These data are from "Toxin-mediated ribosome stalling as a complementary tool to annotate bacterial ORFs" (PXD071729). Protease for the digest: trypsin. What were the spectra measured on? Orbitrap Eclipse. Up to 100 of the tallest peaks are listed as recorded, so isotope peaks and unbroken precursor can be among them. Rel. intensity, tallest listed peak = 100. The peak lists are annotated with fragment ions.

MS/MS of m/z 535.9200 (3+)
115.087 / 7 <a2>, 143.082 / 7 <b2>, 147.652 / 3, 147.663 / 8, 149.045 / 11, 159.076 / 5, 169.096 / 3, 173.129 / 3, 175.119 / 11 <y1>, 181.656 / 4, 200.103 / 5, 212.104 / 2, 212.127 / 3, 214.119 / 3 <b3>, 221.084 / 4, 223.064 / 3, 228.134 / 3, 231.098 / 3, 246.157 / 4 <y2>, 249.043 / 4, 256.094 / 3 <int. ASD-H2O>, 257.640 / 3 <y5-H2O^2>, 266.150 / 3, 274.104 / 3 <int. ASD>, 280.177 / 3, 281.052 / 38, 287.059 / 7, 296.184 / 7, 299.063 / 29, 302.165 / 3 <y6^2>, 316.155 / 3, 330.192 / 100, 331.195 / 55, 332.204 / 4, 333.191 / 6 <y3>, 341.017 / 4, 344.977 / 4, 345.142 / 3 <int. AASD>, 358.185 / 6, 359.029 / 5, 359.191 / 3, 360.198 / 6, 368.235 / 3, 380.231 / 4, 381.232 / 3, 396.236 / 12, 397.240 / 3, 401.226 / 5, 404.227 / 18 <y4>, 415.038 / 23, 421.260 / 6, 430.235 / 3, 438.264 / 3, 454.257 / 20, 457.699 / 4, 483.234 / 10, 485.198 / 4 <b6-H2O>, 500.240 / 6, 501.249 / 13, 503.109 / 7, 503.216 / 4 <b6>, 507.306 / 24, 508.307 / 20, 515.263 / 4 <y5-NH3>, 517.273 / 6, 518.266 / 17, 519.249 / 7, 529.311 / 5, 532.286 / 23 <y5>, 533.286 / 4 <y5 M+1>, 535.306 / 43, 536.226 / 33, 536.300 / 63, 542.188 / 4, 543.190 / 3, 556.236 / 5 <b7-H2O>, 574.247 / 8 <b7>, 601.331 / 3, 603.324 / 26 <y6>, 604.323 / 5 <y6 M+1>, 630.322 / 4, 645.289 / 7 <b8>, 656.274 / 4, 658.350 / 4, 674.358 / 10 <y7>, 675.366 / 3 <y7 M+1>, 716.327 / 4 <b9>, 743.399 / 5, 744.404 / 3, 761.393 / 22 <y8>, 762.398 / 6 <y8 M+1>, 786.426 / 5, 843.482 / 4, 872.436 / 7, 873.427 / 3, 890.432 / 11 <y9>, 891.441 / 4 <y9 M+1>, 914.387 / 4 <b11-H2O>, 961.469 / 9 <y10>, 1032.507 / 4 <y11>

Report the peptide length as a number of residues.
The peptide has 18 residues.

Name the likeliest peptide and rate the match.
AAASDSAAAESAAQASAR (confidence 0.99)

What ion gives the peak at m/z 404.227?
The m/z 404.227 peak is y4, meaning the last 4 residues (ASAR), charge 1+.

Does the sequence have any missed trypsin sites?
None present.

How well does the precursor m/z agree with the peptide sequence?
The calculated value is m/z 535.9203, and the resulting error is -0.5 ppm.

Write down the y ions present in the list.
y1, y2, y3, y4, y5, y6, y7, y8, y9, y10 and y11.